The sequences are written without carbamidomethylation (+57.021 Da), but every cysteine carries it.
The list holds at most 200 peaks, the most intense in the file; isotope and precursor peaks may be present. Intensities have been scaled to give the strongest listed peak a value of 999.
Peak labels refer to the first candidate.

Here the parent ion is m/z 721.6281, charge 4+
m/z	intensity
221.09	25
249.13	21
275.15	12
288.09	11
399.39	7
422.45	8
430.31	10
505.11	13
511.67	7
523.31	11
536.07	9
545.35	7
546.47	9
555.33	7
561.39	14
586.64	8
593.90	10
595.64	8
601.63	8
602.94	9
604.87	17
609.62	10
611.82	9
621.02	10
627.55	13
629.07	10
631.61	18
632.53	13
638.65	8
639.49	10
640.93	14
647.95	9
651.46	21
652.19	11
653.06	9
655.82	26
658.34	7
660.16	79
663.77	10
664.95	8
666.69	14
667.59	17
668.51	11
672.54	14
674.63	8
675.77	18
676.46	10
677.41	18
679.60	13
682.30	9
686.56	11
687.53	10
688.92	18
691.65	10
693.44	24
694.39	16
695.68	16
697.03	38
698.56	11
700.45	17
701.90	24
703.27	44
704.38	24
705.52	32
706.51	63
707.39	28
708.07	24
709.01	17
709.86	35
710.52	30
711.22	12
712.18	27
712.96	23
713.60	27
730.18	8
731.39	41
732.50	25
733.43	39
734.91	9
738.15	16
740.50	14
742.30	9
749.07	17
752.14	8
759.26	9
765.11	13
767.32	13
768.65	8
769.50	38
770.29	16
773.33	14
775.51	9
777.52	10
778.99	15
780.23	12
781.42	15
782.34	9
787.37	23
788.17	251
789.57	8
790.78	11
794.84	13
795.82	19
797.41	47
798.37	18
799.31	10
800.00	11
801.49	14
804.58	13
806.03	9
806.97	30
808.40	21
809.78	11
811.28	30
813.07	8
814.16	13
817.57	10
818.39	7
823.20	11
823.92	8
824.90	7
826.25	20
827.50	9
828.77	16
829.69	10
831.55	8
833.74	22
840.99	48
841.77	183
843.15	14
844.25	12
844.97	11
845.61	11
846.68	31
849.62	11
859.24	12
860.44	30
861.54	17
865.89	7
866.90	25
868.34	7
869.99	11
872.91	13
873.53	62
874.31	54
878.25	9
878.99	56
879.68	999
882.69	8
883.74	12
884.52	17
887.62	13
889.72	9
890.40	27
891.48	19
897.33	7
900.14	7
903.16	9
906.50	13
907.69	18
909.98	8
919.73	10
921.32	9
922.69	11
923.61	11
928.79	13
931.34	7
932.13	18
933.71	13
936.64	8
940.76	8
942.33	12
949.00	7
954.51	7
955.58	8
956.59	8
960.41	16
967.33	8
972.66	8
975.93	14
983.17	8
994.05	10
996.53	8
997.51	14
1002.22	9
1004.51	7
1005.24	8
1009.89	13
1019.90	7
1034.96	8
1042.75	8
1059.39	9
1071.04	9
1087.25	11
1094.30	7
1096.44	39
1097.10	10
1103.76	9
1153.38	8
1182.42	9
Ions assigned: -
Likeliest peptide: unknown

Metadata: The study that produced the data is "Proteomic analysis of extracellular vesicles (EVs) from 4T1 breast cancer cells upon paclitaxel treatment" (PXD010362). The sample under study is from Mus musculus. The sample: strain: 4T1; material: extracellular vesicles; treatment: paclitaxel; time: 72 h; medium: EV-depleted medium with 5% FBS. Data were collected on LTQ Orbitrap Elite. Fragment tolerance: 0.5 m/z.